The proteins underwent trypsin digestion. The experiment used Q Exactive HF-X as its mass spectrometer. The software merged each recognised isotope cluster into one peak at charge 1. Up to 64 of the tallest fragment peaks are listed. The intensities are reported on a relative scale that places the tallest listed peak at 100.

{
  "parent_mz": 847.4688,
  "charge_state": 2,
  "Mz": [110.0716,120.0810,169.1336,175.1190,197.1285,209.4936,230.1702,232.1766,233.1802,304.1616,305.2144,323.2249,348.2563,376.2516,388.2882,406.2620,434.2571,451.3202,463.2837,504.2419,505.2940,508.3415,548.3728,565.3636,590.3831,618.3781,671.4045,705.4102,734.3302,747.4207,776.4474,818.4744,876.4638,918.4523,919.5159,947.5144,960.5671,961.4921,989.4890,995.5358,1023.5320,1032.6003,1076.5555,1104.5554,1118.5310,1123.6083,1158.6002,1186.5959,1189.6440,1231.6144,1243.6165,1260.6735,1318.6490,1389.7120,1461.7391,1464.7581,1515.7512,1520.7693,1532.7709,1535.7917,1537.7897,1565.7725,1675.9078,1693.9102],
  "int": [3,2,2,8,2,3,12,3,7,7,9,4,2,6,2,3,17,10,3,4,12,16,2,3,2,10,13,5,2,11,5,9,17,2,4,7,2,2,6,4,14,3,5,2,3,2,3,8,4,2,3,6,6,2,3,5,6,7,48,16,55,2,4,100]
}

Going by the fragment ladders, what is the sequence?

The precursor has m/z 847.4688 and charge 2+, which gives a neutral mass of 1692.923 Da.

y series from the C-terminal end, starting value H2O + H+ (19.018):
y1 451.3202: +432.3024 = K(+304.21)
y2 508.3415: +57.0213 = G
y3 671.4045: +163.0630 = Y
y4 818.4744: +147.0699 = F
y5 947.5144: +129.0400 = E
y6 1076.5555: +129.0411 = E
y7 1189.6440: +113.0885 = L/I
y8 1260.6735: +71.0295 = A
MH+ minus the last y ion: 433.26 = E with the terminal +304.21

b series from the N-terminal end, starting value H+ (1.007):
b1 434.2571: +433.2498 = E with the terminal +304.21
b2 505.2940: +71.0369 = A
b3 618.3781: +113.0841 = L/I
b4 747.4207: +129.0426 = E
b5 876.4638: +129.0431 = E
b6 1023.5320: +147.0682 = F
b7 1186.5959: +163.0639 = Y
b8 1243.6165: +57.0206 = G
From the final b ion to the whole peptide (MH+ minus water): 432.30 = K(+304.21)

[TMTpro]-EALEEFYGK[TMTpro], calculated mass 1692.922 Da, is the peptide that was matched. The steps do not tell L from I, so the letters chosen there are not shown by the ladders.

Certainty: 0.99
Fragment annotation: 120.08 [F immonium], 305.21 [intact tag], 406.26 [a(1)], 434.26 [b(1)], 451.32 [y(1)], 505.29 [b(2)], 508.34 [y(2)], 590.38 [a(3)], 618.38 [b(3)], 671.40 [y(3)], 747.42 [b(4)], 818.47 [y(4)], 876.46 [b(5)], 947.51 [y(5)], 995.54 [a(6)], 1023.53 [b(6)], 1076.56 [y(6)], 1158.60 [a(7)], 1186.60 [b(7)], 1189.64 [y(7)], 1243.62 [b(8)], 1260.67 [y(8)]